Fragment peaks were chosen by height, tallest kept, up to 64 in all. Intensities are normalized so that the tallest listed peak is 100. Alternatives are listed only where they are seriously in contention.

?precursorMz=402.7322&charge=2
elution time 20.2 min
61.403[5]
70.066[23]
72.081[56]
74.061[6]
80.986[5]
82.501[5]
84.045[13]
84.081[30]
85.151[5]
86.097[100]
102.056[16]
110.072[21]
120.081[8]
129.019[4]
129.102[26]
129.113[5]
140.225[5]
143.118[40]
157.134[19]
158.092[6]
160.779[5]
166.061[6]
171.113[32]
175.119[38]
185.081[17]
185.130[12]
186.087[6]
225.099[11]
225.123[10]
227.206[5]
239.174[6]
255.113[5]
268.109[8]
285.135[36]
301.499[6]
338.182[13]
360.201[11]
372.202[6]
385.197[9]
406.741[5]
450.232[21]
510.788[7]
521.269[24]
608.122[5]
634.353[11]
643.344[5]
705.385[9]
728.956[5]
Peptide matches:
1) VALASSTR | 99%
Molecular formula: C33H61N11O12; Explained intensity: 52%; Protein match: AMP-dependent synthetase/ligase (OGH68_11605, A0ABY6I892); Organism: Streptomyces peucetius; Order taken from the database: S5-T7
Interpreted peaks:
y(1)+	175.119
y(4)+	450.232
y(5)+	521.269
y(6)+	634.353
y(7)+	705.385
b(2)+	171.113
y(1)-NH3+	158.092
a(2)+	143.118
int AL-CO	157.134
int AL	185.130
Imm-V	72.081
Imm-T	74.061
Imm-L/I	86.097
Imm-R	129.113

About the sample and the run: Species of origin: Streptomyces peucetius subsp. caesius. Enzymatic digestion was performed using trypsin. Measured on Q Exactive HF (HCD).